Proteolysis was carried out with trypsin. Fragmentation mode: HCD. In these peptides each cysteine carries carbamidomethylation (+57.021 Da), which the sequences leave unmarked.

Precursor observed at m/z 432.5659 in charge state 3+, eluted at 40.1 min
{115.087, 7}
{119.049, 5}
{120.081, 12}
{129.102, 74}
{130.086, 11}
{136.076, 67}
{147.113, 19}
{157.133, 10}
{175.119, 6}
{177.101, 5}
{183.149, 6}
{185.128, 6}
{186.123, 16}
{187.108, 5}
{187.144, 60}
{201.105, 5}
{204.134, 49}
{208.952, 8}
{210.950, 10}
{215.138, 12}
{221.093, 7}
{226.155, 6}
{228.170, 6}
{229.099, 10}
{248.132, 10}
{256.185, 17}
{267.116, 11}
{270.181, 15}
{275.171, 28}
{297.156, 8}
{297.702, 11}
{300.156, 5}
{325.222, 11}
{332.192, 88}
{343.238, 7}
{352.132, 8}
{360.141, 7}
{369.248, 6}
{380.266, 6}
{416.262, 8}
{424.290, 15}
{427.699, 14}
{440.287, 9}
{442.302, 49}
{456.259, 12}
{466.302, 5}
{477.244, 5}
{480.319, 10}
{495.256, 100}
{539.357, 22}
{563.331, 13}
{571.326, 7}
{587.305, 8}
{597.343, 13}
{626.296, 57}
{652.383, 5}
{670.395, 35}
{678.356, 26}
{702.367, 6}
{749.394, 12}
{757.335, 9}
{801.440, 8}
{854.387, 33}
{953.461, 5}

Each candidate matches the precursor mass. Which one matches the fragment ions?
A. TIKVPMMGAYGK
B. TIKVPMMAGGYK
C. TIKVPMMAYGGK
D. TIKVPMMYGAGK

The answer is D. The counts of b and y ions that match are 16 for A, 15 for B, 16 for C and 18 for D.

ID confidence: 0.99
Ions assigned:
  495.256 y_5
  332.192 y_4
  129.102 y_1-H2O
  136.076 Imm-Y
  187.144 a_2
  626.296 y_6
  442.302 b_4
  204.134 y_2
  670.395 b_6
  854.387 y_8
  275.171 y_3
  539.357 b_5
  147.113 y_1
  186.123 y_2-H2O
  270.181 b_5²⁺
  424.290 b_4-H2O
  427.699 y_8²⁺
  215.138 b_2
  130.086 y_1-NH3
  325.222 b_3-H2O
  248.132 y_5²⁺
  229.099 int PM
  757.335 y_7
  352.132 int MYG
  801.440 b_7
  221.093 int YG
  360.141 int PMM
  343.238 b_3
  228.170 int KV
  201.105 int PM-CO
  953.461 y_9
  652.383 b_6-H2O
  187.108 y_2-NH3